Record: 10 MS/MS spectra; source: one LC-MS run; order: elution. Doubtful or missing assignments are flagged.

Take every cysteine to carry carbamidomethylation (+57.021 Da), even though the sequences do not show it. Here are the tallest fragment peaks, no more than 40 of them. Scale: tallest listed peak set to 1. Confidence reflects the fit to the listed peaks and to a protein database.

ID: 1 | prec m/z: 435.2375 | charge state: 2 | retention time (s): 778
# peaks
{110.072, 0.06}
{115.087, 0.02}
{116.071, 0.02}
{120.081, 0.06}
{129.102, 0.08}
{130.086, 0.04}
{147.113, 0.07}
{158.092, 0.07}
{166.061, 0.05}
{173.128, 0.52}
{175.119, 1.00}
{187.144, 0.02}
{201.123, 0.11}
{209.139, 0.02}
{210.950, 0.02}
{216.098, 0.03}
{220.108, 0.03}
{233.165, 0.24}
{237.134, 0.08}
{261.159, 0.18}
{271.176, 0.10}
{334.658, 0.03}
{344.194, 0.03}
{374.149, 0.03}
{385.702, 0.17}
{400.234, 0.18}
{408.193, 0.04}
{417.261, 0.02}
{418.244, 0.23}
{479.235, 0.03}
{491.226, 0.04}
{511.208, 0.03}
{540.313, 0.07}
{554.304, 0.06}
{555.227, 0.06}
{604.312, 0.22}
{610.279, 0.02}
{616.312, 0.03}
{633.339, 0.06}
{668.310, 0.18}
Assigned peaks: 110.072 -> imm. H, 129.102 -> y1-H2O, 130.086 -> y1-NH3, 147.113 -> y1, 209.139 -> a2, 237.134 -> b2, 385.702 -> y6^2, 479.235 -> b4, 610.279 -> b5, 616.312 -> y5-NH3, 633.339 -> y5
Peptide candidates:
- VHQNMLK: 90%
Mods: none
Protein match: BAR domain-containing family (A0A0F7SNC3)
Organism: Phaffia rhodozyma
Order not shown by the fragments: Q3-N4

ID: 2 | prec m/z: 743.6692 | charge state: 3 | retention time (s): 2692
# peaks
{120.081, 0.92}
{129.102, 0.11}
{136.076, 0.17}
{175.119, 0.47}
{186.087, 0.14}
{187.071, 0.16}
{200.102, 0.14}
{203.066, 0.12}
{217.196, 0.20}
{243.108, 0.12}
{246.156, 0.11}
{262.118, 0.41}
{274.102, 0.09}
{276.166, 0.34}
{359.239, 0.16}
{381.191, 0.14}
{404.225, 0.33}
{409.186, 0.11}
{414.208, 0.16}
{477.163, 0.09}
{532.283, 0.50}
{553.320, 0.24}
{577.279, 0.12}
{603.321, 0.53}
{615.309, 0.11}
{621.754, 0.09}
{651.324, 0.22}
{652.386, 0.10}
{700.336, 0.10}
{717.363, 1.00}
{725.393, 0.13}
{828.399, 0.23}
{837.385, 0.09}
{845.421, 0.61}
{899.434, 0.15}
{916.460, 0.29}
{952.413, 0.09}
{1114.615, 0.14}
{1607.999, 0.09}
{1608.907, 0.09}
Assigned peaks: 120.081 -> imm. F, 175.119 -> y1, 186.087 -> int(NA), 187.071 -> int(DA), 200.102 -> int(AQ), 203.066 -> int(DS), 243.108 -> int(QN), 262.118 -> b3, 274.102 -> int(ADS), 276.166 -> y2, 381.191 -> a4, 404.225 -> y3, 409.186 -> b4, 414.208 -> y7-H2O^2, 532.283 -> y4, 603.321 -> y5, 651.324 -> b5, 700.336 -> y6-NH3, 717.363 -> y6, 828.399 -> y7-NH3, 837.385 -> b7, 845.421 -> y7, 899.434 -> y8-NH3, 916.460 -> y8, 952.413 -> b8
Peptide candidates:
- GGFFK(gg)DADSSDAAQNAQQTR isolated at M+1: 99%
Mods: a diglycine remnant of ubiquitin on K5
Protein match: DUF202 domain-containing protein (A0A0F7SRM4)
Organism: Phaffia rhodozyma
Order not shown by the fragments: G1-F3, D6-A7, S9-A12

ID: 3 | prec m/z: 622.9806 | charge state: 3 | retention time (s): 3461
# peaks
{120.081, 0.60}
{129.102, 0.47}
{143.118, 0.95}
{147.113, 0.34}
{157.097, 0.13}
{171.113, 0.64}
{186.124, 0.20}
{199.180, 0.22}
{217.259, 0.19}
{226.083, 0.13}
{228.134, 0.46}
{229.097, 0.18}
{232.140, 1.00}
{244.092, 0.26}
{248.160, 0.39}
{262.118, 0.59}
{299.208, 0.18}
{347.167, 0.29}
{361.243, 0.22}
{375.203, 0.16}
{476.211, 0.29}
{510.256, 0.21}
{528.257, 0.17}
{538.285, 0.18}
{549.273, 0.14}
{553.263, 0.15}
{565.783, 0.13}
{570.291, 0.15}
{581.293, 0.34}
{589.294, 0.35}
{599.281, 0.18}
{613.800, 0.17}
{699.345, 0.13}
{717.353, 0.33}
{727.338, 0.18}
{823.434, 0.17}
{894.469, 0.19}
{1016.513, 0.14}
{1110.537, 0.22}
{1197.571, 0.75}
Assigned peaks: 120.081 -> imm. F, 129.102 -> y1-H2O, 143.118 -> a2, 147.113 -> y1, 157.097 -> int(GV), 171.113 -> b2, 226.083 -> int(EN-H2O), 228.134 -> b3, 244.092 -> int(EN), 510.256 -> y4, 553.263 -> b6-NH3, 570.291 -> b6, 581.293 -> y5, 823.434 -> y6, 894.469 -> y7, 1110.537 -> y9, 1197.571 -> y10
Peptide candidates:
- VAGVENVSSEAK(gg)ASFEK isolated at M+1: 99%
Mods: a diglycine remnant of ubiquitin on K12
Protein match: Karyopherin (Importin) beta 3 (A0A0F7SZ58)
Organism: Phaffia rhodozyma
Order not shown by the fragments: V1-A2, V4-N6, S9-E10, S14-E16

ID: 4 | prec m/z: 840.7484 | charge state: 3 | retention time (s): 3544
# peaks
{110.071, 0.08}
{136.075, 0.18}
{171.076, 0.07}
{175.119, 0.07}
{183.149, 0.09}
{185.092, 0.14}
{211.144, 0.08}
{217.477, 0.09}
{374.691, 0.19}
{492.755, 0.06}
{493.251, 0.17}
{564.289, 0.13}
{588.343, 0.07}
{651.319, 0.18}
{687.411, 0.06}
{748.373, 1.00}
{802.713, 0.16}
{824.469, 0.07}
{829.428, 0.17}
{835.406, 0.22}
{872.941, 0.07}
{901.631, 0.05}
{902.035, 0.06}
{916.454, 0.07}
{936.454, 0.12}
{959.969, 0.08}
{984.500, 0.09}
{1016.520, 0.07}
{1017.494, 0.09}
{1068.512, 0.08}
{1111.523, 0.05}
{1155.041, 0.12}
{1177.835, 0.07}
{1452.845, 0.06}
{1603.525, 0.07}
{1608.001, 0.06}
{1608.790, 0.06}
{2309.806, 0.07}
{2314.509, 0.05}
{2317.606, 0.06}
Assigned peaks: 110.071 -> imm. H, 183.149 -> a2, 211.144 -> b2, 492.755 -> y8^2, 588.343 -> y5, 687.411 -> y6, 802.713 -> y23^3, 824.469 -> y7, 829.428 -> y15^2, 872.941 -> y16^2, 916.454 -> y17^2, 959.969 -> y18^2, 984.500 -> y8, 1017.494 -> y19^2, 1111.523 -> y21^2, 1155.041 -> y22^2
Peptide candidates:
- LPSSTDSSSPFGSVSVCHVTSRPK isolated at M+1: 90%
Mods: only the fixed ones
Protein match: Alpha-aminoadipate reductase (A0A0F7SEP1)
Organism: Phaffia rhodozyma
Order not shown by the fragments: S4-T5, P10-V16, T20-K24

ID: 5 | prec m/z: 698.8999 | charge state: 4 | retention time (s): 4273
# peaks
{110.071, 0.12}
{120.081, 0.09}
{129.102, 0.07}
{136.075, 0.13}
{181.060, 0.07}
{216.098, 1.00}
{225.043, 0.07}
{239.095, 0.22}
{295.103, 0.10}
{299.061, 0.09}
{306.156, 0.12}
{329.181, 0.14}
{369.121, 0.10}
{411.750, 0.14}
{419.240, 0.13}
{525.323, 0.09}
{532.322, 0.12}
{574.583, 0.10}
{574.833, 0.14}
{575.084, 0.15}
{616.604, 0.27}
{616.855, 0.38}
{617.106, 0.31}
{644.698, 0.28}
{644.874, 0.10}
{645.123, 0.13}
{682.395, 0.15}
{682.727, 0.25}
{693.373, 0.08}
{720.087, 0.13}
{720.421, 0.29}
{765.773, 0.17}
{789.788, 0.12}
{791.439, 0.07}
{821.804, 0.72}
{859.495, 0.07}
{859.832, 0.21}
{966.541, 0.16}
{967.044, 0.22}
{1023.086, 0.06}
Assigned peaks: 110.071 -> imm. H, 136.075 -> imm. Y, 216.098 -> b2, 306.156 -> int(PAH), 329.181 -> b3, 411.750 -> y7^2, 419.240 -> int(LPAH), 525.323 -> y4, 532.322 -> int(PAHLL), 616.604 -> y22^4, 616.855 -> y22^4 13C, 617.106 -> y22^4 13C2, 644.698 -> y17^3, 644.874 -> y23^4, 645.123 -> y23^4 13C, 682.395 -> y18^3, 682.727 -> y18^3 13C, 693.373 -> y12^2, 720.087 -> y19^3, 720.421 -> y19^3 13C, 765.773 -> y20^3, 791.439 -> y14^2, 821.804 -> y22^3, 859.495 -> y23^3, 859.832 -> y23^3 13C, 966.541 -> y17^2, 967.044 -> y17^2 13C, 1023.086 -> y18^2
Peptide candidates:
- SQLPAHLLPPRPVPTTTYPTVPRPR isolated at M+1: 90%
Mods: none
Protein match: Ribonuclease III domain (A0A0F7SFG7)
Organism: Phaffia rhodozyma
Order not shown by the fragments: S1-Q2, P4-A5, P9-R11, P12-V13, P14-Y18, P19-V21, P22-R25

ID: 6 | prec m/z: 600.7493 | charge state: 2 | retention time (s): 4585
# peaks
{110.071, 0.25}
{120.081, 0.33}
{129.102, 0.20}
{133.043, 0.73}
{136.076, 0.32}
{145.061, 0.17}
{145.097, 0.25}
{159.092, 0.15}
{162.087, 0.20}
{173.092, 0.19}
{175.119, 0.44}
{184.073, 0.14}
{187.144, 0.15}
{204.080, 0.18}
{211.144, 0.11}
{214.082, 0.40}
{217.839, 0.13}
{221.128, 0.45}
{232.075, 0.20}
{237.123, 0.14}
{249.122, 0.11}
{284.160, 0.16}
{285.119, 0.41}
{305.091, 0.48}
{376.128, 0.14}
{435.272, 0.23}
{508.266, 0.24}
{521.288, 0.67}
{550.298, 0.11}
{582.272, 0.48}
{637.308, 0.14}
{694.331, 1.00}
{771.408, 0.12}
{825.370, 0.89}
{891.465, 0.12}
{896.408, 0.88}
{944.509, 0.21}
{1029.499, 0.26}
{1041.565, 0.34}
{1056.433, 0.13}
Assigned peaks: 120.081 -> imm. F, 133.043 -> imm. C(cam), 145.061 -> b2, 159.092 -> imm. W, 175.119 -> y1, 204.080 -> int(CA-CO), 232.075 -> int(CA), 305.091 -> b3, 376.128 -> b4, 508.266 -> y3, 637.308 -> y4, 694.331 -> y5, 825.370 -> y6, 896.408 -> y7, 1056.433 -> y8
Peptide candidates:
- SGCAMGEWFR: 99%
Mods: only the fixed ones
Protein match: ATP synthase subunit alpha (A0A0F7SX45)
Organism: Phaffia rhodozyma
Order not shown by the fragments: S1-G2, W8-F9

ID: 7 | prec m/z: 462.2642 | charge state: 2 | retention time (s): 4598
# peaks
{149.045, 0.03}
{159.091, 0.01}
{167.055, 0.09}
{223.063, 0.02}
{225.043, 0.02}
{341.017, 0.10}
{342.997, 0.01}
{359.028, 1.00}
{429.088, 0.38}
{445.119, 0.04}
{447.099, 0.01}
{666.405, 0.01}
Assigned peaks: 159.091 -> imm. W, 666.405 -> y5
Peptide candidates:
- WALLHQR: 50%

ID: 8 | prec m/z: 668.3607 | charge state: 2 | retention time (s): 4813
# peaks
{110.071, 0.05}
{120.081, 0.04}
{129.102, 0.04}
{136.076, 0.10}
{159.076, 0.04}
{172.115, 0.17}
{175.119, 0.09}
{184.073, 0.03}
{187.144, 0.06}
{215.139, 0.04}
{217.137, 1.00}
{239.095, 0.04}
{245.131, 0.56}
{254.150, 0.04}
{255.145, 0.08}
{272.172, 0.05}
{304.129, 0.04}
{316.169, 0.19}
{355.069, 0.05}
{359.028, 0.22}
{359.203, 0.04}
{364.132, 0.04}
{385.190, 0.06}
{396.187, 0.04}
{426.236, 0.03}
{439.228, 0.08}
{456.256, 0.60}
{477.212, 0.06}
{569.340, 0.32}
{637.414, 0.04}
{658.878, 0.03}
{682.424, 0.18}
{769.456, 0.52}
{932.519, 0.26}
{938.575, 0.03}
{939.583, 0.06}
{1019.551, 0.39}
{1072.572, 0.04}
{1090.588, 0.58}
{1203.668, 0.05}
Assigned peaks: 136.076 -> imm. Y, 159.076 -> int(AS), 175.119 -> y1, 217.137 -> a2, 245.131 -> b2, 255.145 -> y2-NH3, 272.172 -> y2, 316.169 -> b3, 359.203 -> y3, 385.190 -> b4-H2O, 439.228 -> y4-NH3, 456.256 -> y4, 569.340 -> y5, 682.424 -> y6, 769.456 -> y7, 932.519 -> y8, 1019.551 -> y9, 1072.572 -> y10-H2O, 1090.588 -> y10, 1203.668 -> y11
Peptide candidates:
- MLASYSILPSPR isolated at M+1: 99%
Mods: none
Protein match: Tubulin beta chain (A0A0F7SGW2)
Organism: Phaffia rhodozyma
Order not shown by the fragments: none

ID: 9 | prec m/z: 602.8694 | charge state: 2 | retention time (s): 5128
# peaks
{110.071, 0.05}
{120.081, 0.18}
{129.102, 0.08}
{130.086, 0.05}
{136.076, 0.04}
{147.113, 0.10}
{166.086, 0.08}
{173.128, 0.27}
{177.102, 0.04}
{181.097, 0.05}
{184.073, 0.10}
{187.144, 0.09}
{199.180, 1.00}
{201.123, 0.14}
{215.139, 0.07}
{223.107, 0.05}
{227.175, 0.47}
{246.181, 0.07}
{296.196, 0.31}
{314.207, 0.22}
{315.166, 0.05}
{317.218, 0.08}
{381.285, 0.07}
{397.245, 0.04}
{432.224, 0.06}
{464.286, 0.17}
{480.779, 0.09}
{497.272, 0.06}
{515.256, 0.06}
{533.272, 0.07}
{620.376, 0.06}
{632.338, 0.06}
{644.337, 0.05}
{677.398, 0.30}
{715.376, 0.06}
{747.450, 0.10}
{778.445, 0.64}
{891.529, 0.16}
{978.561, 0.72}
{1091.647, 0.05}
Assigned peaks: 120.081 -> imm. F, 129.102 -> y1-H2O, 130.086 -> y1-NH3, 147.113 -> y1, 173.128 -> int(LS-CO), 187.144 -> int(IT-CO), 199.180 -> a2, 201.123 -> int(LS), 215.139 -> int(IT), 227.175 -> b2, 246.181 -> y2, 296.196 -> b3-H2O, 314.207 -> b3, 315.166 -> int(TGGV), 317.218 -> y3, 464.286 -> y4, 480.779 -> y10-H2O^2, 620.376 -> y6, 677.398 -> y7, 778.445 -> y8, 891.529 -> y9, 978.561 -> y10, 1091.647 -> y11
Peptide candidates:
- LLSITGGVFAVK: 99%
Mods: none
Protein match: non-chaperonin molecular chaperone ATPase (A0A0F7ST05)
Organism: Phaffia rhodozyma
Order not shown by the fragments: G7-V8

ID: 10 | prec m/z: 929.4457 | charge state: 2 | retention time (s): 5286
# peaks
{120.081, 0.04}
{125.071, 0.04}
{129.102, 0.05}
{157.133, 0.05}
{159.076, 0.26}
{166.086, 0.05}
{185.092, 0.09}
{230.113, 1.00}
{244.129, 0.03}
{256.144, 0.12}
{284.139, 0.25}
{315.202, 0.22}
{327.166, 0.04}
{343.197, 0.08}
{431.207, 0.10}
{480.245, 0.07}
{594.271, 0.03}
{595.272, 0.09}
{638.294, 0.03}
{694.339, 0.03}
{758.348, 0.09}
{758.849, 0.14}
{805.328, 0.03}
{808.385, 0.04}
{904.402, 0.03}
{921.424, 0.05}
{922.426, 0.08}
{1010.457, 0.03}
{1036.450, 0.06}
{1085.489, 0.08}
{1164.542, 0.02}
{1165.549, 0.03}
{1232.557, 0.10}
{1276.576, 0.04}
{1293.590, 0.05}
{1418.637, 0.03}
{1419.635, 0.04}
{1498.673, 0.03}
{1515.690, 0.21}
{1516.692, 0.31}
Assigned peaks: 120.081 -> imm. F, 159.076 -> b2, 166.086 -> y1, 230.113 -> b3, 244.129 -> int(DK), 256.144 -> int(PW-CO), 284.139 -> int(PW), 315.202 -> a4, 343.197 -> b4, 431.207 -> int(PWF), 480.245 -> y4, 594.271 -> int(PWFY), 595.272 -> y5, 694.339 -> y6, 758.348 -> y12^2, 758.849 -> y12^2 13C, 808.385 -> y7, 922.426 -> y8, 1085.489 -> y9, 1164.542 -> b10, 1165.549 -> b10 13C, 1232.557 -> y10, 1418.637 -> y11, 1419.635 -> y11 13C, 1498.673 -> y12-NH3, 1515.690 -> y12, 1516.692 -> y12 13C
Peptide candidates:
- TGAIPWFYNNVDKEGF: 99%
Mods: none
Protein match: Translation elongation factor EF-1 gamma (A0A0F7SRQ0)
Organism: Phaffia rhodozyma
Order not shown by the fragments: T1-G2, K13-G15

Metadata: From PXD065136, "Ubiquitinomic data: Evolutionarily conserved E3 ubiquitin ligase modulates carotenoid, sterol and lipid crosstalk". Derived from Phaffia rhodozyma. Sample details: strain: CBS 6938; material: cells; time: 12 h culture; extract: K-ε-GG ubiquitin remnant peptide enrichment. Protein digestion was performed with trypsin. The instrument was Q Exactive HF-X, and the fragmentation method was HCD.